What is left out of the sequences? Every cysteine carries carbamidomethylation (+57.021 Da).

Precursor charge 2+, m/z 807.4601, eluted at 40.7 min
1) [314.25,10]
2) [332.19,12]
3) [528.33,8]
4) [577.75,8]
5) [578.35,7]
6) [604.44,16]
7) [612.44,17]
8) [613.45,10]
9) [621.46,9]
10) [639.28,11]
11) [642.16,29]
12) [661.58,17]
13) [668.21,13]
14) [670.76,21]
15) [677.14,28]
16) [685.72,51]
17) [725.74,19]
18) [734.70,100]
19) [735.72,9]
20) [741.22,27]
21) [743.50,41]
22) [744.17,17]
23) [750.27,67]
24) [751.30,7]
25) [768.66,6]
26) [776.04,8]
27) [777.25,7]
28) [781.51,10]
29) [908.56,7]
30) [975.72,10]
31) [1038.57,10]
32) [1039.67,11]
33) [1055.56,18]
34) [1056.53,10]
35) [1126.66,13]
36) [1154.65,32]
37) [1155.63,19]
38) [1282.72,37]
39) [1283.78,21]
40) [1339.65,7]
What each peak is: y8 at 975.72, y12^2+ at 685.72, y13^2+ +E at 750.27, b6 at 639.28, b8 +RL at 908.56, b9 +F at 1055.56, b9^2+ at 528.33, b10 +V at 1154.65, b10^2+ at 577.75, b12 +KG at 1339.65, b13^2+ +K at 734.70, y3-H2O at 314.25, b9-NH3 at 1038.57, a10 at 1126.66, b3 or y3 at 332.19, y11^2+ or b11^2+ at 642.16, b11 or y11 at 1282.72, b9 isotope at 1056.53, b10 isotope at 1155.63
Suggested sequence: DESGLHRLFVKGKK, probability 0.99
Calculated monoisotopic mass: 1612.9049 Da | Cleavages seen: 8 of 13 | From protein: tRNA-aminoacylation cofactor arc1 (SPAC30C2.04, Q9P6K7) | Residues: 421-434 | Species: Schizosaccharomyces pombe | Order not shown by the fragments: S3-H6, R7-L8, K11-G12

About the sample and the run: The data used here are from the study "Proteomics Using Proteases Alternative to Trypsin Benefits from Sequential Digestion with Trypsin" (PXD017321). Species sampled: Schizosaccharomyces pombe OY26. Sample details: strain: oy26; material: whole cell lysate; extract: in-gel digest with AspN. Proteins were cut into peptides with Asp-N. Spectra from LTQ Orbitrap Elite, fragmentation method CID. Expect fragment mass errors of up to 0.5 m/z.